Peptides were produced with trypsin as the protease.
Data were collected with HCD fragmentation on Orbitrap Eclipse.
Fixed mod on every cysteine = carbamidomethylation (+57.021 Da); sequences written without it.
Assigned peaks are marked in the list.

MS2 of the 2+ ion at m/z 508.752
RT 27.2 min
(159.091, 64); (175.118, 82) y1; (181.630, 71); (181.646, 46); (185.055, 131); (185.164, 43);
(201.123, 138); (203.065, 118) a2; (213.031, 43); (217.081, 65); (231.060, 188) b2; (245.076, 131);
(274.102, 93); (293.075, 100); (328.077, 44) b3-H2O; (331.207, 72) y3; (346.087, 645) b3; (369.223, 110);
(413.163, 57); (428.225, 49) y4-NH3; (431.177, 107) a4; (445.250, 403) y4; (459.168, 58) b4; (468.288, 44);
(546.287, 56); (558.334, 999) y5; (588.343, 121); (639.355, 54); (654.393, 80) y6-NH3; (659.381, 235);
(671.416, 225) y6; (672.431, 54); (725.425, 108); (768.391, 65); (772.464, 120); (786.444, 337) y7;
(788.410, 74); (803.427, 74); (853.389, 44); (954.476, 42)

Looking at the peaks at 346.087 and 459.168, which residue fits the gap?
The interval measures 113.081 and matches leucine or isoleucine (L/I), residue mass 113.084.

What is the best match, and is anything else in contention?
1) DDDIINGVR (confidence 0.99)

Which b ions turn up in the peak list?
b2, b3 and b4.

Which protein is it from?
Vacuolar protein 8 (VAC8, P39968), residues 506 to 514.

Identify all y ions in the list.
y1, y3, y4, y5, y6 and y7.